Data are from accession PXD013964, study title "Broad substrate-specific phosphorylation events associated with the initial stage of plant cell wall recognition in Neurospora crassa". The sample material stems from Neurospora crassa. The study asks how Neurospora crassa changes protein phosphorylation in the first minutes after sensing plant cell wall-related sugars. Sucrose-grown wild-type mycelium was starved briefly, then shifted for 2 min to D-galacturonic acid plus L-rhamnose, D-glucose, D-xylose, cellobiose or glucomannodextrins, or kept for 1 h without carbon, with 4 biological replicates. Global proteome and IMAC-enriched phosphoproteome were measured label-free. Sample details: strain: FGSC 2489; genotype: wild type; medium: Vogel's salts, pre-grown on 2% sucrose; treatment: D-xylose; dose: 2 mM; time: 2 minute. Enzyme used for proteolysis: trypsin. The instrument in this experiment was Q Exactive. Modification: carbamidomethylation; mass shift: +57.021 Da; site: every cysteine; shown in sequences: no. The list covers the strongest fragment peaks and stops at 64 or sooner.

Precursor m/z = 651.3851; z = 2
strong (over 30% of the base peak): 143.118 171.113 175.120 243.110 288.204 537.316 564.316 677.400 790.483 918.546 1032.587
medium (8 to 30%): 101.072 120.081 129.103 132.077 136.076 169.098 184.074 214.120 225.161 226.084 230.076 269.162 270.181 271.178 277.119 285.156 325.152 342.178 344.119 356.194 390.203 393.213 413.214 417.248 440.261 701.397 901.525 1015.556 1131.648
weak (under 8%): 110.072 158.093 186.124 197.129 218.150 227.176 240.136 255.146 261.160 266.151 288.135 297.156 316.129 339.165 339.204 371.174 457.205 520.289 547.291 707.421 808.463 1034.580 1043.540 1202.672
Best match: VAVNQIIFEIR
Match confidence: 99%
Alternatives: n/a
Chemical formula: C60H100N16O16 | Precursor error: +4.1 ppm | Matched intensity: 74% | Bonds covered: 9 of 10 | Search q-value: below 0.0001 | Organism: Neurospora crassa | Measured neutral mass: 1300.756 Da | Stretches of unproven order: V1-A2
Peak identities: 101.072 = Q immonium | 120.081 = F immonium | 143.118 = a2 | 158.093 = y1-NH3 | 171.113 = b2 | 175.120 = y1 | 186.124 = VN-CO internal | 214.120 = VN internal | 227.176 = II internal | 243.110 = NQ internal | 261.160 = IF internal | 270.181 = b3 | 271.178 = y2-NH3 | 277.119 = FE internal | 285.156 = AVN internal | 288.204 = y2 | 339.204 = y5^2+ | 342.178 = VNQ internal | 356.194 = NQI internal | 390.203 = IFE internal | 413.214 = AVNQ internal | 417.248 = y3 | 547.291 = y4-NH3 | 564.316 = y4 | 677.400 = y5 | 790.483 = y6 | 901.525 = y7-NH3 | 918.546 = y7 | 1015.556 = y8-NH3 | 1032.587 = y8 | 1131.648 = y9